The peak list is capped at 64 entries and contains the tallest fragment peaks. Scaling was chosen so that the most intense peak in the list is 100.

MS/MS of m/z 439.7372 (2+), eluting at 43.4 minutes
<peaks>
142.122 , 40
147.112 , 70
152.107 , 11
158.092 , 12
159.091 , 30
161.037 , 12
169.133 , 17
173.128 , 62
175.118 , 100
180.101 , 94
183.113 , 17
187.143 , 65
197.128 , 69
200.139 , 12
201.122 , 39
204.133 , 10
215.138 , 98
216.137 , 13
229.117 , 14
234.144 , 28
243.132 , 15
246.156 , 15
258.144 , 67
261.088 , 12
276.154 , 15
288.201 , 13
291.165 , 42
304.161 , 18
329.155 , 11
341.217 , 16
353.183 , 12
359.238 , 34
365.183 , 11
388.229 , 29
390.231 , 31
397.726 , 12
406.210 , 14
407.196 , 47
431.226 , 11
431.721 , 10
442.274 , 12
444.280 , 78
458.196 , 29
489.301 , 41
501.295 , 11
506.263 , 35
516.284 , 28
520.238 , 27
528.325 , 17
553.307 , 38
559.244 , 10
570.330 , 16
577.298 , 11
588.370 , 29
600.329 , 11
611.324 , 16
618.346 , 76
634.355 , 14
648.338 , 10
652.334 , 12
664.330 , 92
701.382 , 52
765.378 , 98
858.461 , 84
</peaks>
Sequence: LTSAVMEK - 0.99
Molecular formula: C37H67N9O13S
Precursor error: +2.2 ppm
Matched intensity: 32%
Organism: Rattus norvegicus
Neutral mass: 877.460 Da
Matched peaks: y1 147.11, y2 276.15, y3 407.20, y4 506.26, y5 577.30, y6 664.33, y7 765.38, b2 215.14, y2-H2O 258.14, b2-H2O 197.13, a2 187.14, parent-NH3++ 431.23

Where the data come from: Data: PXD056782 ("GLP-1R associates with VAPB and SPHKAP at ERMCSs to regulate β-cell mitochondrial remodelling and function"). The biological material was derived from Rattus norvegicus. Conditions of this sample: material: beta cell line (insulinoma cells); extract: anti-FLAG co-immunoprecipitate, on-bead tryptic digest. Cleaved with trypsin. The mass spectrometer used was Q Exactive, with HCD as the fragmentation method.